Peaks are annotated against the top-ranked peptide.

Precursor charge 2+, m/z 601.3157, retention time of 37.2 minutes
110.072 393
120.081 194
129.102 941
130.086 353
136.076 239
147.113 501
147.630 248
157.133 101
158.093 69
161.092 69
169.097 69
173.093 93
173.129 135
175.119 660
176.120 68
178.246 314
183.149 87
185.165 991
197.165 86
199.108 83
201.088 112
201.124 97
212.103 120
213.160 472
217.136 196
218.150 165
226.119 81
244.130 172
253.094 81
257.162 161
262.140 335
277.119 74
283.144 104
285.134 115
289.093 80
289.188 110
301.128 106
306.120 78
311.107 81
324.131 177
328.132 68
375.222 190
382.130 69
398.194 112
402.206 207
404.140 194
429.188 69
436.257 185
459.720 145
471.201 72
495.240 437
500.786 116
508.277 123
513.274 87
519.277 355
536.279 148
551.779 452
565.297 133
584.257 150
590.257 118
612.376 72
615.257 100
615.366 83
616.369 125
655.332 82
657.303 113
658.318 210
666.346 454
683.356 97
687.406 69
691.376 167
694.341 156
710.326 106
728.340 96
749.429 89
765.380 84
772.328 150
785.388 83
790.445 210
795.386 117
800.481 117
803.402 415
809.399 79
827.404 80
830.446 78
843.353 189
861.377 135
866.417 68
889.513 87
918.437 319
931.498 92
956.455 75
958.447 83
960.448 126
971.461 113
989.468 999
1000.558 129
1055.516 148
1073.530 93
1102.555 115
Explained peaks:
147.113 y1
262.140 y2
375.222 y3
519.277 y5
666.346 y6
803.402 y7
402.206 y7^2
918.437 y8
459.720 y8^2
989.468 y9
495.240 y9^2
1102.555 y10
551.779 y10^2
213.160 b2
536.279 b5
683.356 b6
827.404 b8
1055.516 b10
129.102 y1-H2O
130.086 y1-NH3
244.130 y2-H2O
785.388 y7-H2O
971.461 y9-H2O
809.399 b8-H2O
185.165 a2
173.129 int. SL-CO
201.124 int. SL
253.094 int. DH
285.134 int. HF
324.131 int. ADH
429.188 int. HFGS
471.201 int. ADHF
110.072 imm H
120.081 imm F
Top candidate: VLADHFGSLDK (99%)
Molecular formula: C54H84N14O17 | Precursor mass error: +2.5 ppm | Explained intensity: 54% | Backbone bonds with an ion: 9 of 10 | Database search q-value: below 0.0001 | Observed mass: 1200.617 Da

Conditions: Derived from Moorella thermoacetica ATCC 39073. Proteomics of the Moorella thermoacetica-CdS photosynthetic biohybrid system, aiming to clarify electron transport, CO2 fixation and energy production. Cleavage enzyme: trypsin. Acquired on Orbitrap Fusion Lumos with HCD.